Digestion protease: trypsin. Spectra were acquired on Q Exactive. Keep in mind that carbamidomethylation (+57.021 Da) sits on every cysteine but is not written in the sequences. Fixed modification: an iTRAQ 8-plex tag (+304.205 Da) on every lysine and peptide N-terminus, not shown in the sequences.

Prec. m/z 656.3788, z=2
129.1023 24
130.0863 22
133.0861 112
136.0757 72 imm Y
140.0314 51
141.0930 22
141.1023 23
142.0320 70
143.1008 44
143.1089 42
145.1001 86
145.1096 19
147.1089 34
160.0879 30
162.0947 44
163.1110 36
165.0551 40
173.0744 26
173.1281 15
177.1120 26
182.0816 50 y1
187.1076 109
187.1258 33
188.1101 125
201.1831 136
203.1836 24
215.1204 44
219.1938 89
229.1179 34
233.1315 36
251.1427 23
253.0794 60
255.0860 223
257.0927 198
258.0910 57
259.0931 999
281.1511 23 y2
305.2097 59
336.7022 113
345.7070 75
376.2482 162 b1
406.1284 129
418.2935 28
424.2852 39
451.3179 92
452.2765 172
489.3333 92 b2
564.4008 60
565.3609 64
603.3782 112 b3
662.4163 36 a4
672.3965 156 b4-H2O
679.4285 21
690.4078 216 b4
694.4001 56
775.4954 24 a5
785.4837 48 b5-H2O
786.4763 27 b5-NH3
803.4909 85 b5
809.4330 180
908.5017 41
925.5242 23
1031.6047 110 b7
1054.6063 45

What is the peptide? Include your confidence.
* ALNSIIDVY (confident)

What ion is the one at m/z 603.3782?
m/z 603.3782 = b3; the first 3 residues (ALN), charge 1+.

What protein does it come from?
Protein S100-A8 (S100A8, P05109), residues 8 to 16.